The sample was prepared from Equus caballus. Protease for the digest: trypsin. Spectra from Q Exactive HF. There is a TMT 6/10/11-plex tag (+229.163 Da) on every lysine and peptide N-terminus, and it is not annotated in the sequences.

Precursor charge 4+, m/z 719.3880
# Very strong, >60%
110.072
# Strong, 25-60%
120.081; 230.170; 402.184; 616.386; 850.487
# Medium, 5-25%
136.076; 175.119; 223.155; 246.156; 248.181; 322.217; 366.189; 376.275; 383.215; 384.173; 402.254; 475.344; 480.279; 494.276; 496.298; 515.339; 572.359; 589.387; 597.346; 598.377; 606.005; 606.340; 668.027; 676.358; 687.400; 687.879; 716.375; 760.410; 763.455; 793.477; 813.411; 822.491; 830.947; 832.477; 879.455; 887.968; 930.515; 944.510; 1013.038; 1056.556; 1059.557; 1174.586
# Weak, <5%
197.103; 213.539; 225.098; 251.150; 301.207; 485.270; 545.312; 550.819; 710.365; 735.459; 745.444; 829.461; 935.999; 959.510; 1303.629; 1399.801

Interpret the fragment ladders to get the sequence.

Taking the precursor at m/z 719.3880 with its charge of 4+, we get a neutral mass of 2873.523 Da.

y series, read from the C-terminus, starting from water plus a proton (19.018):
y1 175.119: +156.101 = R
y2 246.156: +71.037 = A
y3 383.215: +137.059 = H
y4 496.298: +113.083 = L/I
y5 597.346: +101.048 = T
y6 760.410: +163.064 = Y
y8 930.515: +170.105 = a gap that could be A + V, or G + L/I
y9 1059.557: +129.042 = E
y10 1174.586: +115.029 = D
y11 1303.629: +129.043 = E
Taking the last y ion from MH+ leaves 1570.90 = a stretch of undetermined residues

Start at 1.007 (a proton) and follow the b series from the N-terminus:
b1 301.207: +300.200 = A with the terminal +229.16
b2 402.254: +101.047 = T
b3 515.339: +113.085 = L/I
b4 616.386: +101.047 = T
b5 763.455: +147.069 = F
b6 850.487: +87.032 = S

Between the cleavages of b 850.487 and y 1303.629, by the precursor mass: 721.42 = a stretch of undetermined residues

That gives ATLTFS[gap 721.42]EDE[gap 170.105]YTLHAR; these steps do not settle the rest. Any L could be I.

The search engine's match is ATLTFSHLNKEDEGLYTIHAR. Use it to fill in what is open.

721.42 = HLNK[TMT6plex] (calculated 721.444)
170.105 = GL (calculated 170.106)
Total: 2873.544 Da calculated, 2873.523 Da from the precursor.

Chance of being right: 0.99
Peaks accounted for: 175.119 y1 | 246.156 y2 | 383.215 y3 | 496.298 y4 | 597.346 y5 | 760.410 y6 | 930.515 y8 | 1059.557 y9 | 1174.586 y10 | 1303.629 y11 | 830.947 y12++ | 887.968 y13++ | 944.510 y14++ | 1013.038 y15++ | 1056.556 y16++ | 301.207 b1 | 402.254 b2 | 515.339 b3 | 616.386 b4 | 763.455 b5 | 850.487 b6 | 494.276 b7++ | 550.819 b8++ | 606.005 b12+++ | 668.027 b14+++ | 366.189 y3-NH3 | 879.455 y13-NH3++ | 935.999 y14-NH3++ | 598.377 b4-H2O | 745.444 b5-H2O | 832.477 b6-H2O | 485.270 b7-H2O++ | 735.459 a5 | 822.491 a6 | 197.103 internal SH-CO | 223.155 internal HL-CO | 225.098 internal SH | 251.150 internal HL | 716.375 internal NKED | 110.072 H immonium | 120.081 F immonium | 136.076 Y immonium | 230.170 cleaved tag | 606.340 b12+++ M+1